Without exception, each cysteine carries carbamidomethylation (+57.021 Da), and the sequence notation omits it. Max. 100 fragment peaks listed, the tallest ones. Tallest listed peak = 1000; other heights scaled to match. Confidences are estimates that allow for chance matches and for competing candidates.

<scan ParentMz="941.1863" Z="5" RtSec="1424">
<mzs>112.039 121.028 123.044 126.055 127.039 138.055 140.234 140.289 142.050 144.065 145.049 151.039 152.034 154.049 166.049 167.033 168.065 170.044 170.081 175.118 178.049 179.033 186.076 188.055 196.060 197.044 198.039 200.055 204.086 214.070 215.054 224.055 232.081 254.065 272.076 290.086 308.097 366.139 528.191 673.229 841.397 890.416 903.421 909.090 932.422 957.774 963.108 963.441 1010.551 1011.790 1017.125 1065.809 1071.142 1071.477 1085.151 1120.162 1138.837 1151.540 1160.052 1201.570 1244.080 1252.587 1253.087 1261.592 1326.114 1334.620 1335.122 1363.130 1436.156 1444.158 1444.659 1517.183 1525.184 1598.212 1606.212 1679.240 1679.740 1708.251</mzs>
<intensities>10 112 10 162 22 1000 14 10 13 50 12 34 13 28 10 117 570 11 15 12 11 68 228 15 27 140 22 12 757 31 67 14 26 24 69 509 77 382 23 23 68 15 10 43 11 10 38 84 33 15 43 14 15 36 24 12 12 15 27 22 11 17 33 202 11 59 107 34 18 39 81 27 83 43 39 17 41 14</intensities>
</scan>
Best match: no peptide assigned
Precursor neutral mass: 4700.895 Da

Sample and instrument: Organism: Mus musculus. Experimental condition: material: blood plasma. Enzymatic digestion was performed using trypsin. Fragmentation: HCD.